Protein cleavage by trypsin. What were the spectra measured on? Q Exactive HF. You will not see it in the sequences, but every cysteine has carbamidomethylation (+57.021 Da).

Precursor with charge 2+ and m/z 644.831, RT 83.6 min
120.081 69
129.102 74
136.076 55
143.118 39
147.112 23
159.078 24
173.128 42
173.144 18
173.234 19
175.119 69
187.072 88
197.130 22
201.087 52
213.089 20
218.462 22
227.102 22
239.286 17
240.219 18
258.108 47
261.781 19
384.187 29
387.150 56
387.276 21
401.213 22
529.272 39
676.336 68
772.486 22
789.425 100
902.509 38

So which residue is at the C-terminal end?
That is arginine (R).

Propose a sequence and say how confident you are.
DAAEIIFGAPER - 99%

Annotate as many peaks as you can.
imm F (120.081); a2 (159.078); y1 (175.119); b2 (187.072); internal AE (201.087); internal PE (227.102); b3 (258.108); y3-NH3 (384.187); b4 (387.150); y3 (401.213); y5 (529.272); y6 (676.336); y7 (789.425); y8 (902.509)

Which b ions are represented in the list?
b2, b3 and b4.

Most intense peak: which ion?
m/z 789.425 is assigned as y7, that is, the last 7 residues (IFGAPER), charge 1+.

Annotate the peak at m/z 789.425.
Peak m/z 789.425 -> y7: the last 7 residues (IFGAPER), charge 1+.